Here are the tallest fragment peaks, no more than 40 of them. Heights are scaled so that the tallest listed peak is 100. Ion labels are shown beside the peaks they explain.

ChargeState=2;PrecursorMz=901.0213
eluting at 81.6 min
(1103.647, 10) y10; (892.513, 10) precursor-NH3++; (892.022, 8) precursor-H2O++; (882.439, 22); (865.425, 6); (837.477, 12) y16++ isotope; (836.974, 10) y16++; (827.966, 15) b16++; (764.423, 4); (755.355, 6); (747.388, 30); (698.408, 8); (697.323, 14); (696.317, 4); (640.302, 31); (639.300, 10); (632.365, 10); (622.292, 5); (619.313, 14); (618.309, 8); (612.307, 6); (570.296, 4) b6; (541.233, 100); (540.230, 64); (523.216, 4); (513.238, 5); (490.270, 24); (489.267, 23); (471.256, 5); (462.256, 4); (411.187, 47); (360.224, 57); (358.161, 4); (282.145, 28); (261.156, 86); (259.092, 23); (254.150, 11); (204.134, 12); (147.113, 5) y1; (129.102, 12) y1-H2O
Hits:
1. KGQAGQKPALTIGEFKK: 90%
Precursor error: +1.3 ppm
Backbone bonds with an ion: 4 of 16
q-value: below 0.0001
Neutral mass: 1800.028 Da
Order not shown by the fragments: G2-Q6, P8-K16

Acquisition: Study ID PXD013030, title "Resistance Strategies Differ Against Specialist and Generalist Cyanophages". Conditions of this sample: organism: Synechococcus; treatment: cyanophage infection. Protein digestion was performed with trypsin. Fragmentation was carried out by HCD, with Q Exactive as the instrument.